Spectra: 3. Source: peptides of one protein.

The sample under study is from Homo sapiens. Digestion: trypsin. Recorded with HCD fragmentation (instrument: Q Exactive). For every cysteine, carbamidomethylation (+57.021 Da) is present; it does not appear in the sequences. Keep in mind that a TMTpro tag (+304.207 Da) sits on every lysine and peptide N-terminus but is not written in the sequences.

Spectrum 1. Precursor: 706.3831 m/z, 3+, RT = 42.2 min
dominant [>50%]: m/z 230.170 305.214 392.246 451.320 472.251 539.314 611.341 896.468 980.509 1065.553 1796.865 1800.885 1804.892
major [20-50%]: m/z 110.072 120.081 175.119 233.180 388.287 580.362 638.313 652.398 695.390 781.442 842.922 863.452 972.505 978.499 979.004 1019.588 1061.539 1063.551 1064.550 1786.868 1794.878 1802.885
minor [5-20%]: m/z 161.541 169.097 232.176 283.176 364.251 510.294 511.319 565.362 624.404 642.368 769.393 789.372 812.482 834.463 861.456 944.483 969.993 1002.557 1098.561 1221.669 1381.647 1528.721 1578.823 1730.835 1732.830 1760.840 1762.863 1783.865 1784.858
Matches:
* SFLEDTTPARDEK (prob. 99%)
Fragment ions:
y1 +K	451.320
y2 +E	580.362
y3 +D	695.390
y6 +PAR	1019.588
y6(2+)	510.294
y8 +TT	1221.669
y8(2+)	611.341
y11 +LED	1578.823
y12(2+) +F	863.452
b1 +S	392.246
b2 +F	539.314
b3 +L	652.398
b4 +E	781.442
b5 +D	896.468
b7 +TT	1098.561
b11(2+)	769.393
y4-NH3	834.463
y6-NH3	1002.557
a1	364.251
a2	511.319
a3	624.404
Imm-F	120.081
intact tag	305.214

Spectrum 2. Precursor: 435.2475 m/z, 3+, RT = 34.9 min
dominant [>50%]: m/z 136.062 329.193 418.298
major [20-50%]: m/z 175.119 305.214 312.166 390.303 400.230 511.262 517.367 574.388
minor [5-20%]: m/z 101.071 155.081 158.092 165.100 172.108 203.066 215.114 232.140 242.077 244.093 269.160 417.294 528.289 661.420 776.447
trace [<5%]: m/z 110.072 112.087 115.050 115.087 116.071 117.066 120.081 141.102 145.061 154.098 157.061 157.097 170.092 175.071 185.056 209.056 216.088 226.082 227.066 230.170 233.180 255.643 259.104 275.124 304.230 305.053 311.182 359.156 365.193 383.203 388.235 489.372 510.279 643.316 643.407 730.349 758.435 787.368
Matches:
* LVGSDQAPGR (prob. 99%)
Fragment ions:
y1 +R	175.119
y2 +G	232.140
y3 +P	329.193
y3(2+)	165.100
y4 +A	400.230
y5 +Q	528.289
y6 +D	643.316
y7 +S	730.349
y8 +G	787.368
b1 +L	418.298
b2 +V	517.367
b3 +G	574.388
b4 +S	661.420
b5 +D	776.447
y1-NH3	158.092
y2-NH3	215.114
y3-H2O	311.182
y3-NH3	312.166
y4-NH3	383.203
y5-NH3	511.262
b4-H2O	643.407
b5-H2O	758.435
a1	390.303
a2	489.372
internal-GS-CO	117.066
internal-GS	145.061
internal-PG	155.081
internal-VG	157.097
internal-SD-CO	175.071
internal-SD-H2O	185.056
internal-SD	203.066
internal-DQ	244.093
internal-VGSD	359.156
Imm-Q	101.071
Imm-R-NH3	112.087
intact tag	305.214

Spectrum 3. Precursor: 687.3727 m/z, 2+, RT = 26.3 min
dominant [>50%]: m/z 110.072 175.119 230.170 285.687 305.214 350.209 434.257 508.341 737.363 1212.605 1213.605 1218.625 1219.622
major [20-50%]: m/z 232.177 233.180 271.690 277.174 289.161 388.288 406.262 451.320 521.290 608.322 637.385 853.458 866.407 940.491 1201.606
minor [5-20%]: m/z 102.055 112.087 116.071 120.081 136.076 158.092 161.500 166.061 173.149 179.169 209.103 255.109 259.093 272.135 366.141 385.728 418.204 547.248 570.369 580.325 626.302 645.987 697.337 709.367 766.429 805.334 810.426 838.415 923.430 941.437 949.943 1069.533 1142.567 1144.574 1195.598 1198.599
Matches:
* ESSEEGK (prob. 99%)
Fragment ions:
y1 +K	451.320
y2 +G	508.341
y3 +E	637.385
y4 +E	766.429
y5 +S	853.458
y6 +S	940.491
b1 +E	434.257
b2 +S	521.290
b3 +S	608.322
b4 +E	737.363
b5 +E	866.407
b6 +G	923.430
a1	406.262
a3	580.325
a4	709.367
a5	838.415
Imm-E	102.055
intact tag	305.214

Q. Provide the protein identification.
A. Rab-like protein 6 (RABL6, Q3YEC7).

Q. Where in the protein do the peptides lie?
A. LVGSDQAPGR (8-17), SFLEDTTPARDEK (402-414), ESSEEGK (639-645).

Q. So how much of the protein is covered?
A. 30/729 residues (4%).